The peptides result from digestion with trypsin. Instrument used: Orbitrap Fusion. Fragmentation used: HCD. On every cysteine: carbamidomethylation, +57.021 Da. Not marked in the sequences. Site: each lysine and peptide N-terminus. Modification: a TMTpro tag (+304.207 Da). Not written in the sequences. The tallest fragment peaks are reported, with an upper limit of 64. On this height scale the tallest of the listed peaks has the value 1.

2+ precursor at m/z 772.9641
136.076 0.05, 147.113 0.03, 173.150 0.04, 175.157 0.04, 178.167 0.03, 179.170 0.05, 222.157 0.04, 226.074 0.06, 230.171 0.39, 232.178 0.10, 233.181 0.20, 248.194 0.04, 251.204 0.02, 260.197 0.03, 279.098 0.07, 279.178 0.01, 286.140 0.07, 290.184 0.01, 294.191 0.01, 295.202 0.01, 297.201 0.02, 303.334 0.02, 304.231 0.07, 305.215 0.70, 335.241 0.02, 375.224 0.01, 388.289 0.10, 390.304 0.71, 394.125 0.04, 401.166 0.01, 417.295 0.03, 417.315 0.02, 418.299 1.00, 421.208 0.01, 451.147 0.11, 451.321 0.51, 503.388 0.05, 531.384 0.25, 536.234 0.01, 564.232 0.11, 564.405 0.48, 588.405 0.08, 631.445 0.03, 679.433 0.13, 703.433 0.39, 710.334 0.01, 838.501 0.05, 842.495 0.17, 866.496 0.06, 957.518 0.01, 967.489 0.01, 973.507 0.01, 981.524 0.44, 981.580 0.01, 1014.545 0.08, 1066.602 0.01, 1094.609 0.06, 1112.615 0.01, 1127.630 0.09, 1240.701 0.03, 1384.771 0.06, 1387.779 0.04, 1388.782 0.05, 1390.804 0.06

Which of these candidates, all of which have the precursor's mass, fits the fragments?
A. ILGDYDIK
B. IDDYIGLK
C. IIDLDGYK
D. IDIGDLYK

A, namely ILGDYDIK. Matched b and y ions: 14 for A, 6 for B, 6 for C and 6 for D.

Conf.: confident, 99%
Fragment matches: {"451.321": "y_1", "564.405": "y_2", "679.433": "y_3", "842.495": "y_4", "957.518": "y_5", "1014.545": "y_6", "1127.630": "y_7", "418.299": "b_1", "531.384": "b_2", "588.405": "b_3", "703.433": "b_4", "866.496": "b_5", "981.524": "b_6", "1094.609": "b_7", "390.304": "a_1", "503.388": "a_2", "838.501": "a_5", "279.098": "internal DY", "286.140": "internal LGD", "394.125": "internal DYD", "451.147": "internal GDYD", "136.076": "Y immonium", "305.215": "cleaved tag"}